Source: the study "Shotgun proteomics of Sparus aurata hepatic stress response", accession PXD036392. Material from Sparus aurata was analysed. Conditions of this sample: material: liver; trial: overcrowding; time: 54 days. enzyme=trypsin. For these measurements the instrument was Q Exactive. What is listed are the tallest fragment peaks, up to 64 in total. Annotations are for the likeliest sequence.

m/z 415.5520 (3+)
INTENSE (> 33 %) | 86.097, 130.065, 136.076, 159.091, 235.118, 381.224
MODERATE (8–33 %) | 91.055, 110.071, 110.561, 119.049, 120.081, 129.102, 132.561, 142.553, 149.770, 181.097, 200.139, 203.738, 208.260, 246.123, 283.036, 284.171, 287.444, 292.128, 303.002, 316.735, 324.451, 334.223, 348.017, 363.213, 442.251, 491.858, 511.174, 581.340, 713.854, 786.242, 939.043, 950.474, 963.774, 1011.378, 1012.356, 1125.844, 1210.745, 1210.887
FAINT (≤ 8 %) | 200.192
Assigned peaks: y2 +HK = 284.171, y3 +P = 381.224, y5 +SL = 581.340, b2 +YQ = 292.128, y1-H2O = 129.102, y3-H2O = 363.213, L/I immonium = 86.097, H immonium = 110.071, Y immonium = 136.076, W immonium = 159.091
First choice: YQVSWSLPHK
Est. probability: 0.90
Elemental formula: C59H85N15O15 | Matched intensity: 41% | Cleavages seen: 4 of 9 | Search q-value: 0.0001 | Protein: Translocon-associated protein subunit delta (SSR4, A0A671XPW9) | Position in protein: 81-90 | Organism: Sparus aurata | Neutral mass: 1243.634 Da